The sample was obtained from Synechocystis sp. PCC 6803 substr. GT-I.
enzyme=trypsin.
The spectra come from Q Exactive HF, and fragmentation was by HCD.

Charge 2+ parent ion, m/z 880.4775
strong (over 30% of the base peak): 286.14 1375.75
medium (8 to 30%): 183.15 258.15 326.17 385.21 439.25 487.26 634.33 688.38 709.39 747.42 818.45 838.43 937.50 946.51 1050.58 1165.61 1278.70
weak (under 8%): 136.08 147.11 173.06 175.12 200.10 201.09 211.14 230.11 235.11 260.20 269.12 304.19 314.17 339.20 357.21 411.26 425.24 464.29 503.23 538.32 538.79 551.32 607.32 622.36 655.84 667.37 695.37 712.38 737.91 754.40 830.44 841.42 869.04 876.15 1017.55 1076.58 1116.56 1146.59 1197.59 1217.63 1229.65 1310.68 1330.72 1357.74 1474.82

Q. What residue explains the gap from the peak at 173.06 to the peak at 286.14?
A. The residue mass of leucine or isoleucine (L/I) is 113.08, which matches the gap of 113.08.

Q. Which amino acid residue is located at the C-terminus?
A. Lysine, i.e. K.

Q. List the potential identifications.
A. DGIVPLDIVESASGFLK (prob. 0.99)

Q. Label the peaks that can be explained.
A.
147.11: y1
260.20: y2
464.29: y4
551.32: y5
622.36: y6
709.39: y7
838.43: y8
937.50: y9
1050.58: y10
1165.61: y11
1278.70: y12
1375.75: y13
688.38: y13 2+
1474.82: y14
737.91: y14 2+
173.06: b2
286.14: b3
385.21: b4
1357.74: y13-H2O
258.15: a3
357.21: a4
183.15: int(PL-CO)
211.14: int(PL)
326.17: int(PLD)
425.24: int(VPLD)
439.25: int(PLDI)
538.32: int(PLDIV)
667.37: int(PLDIVE)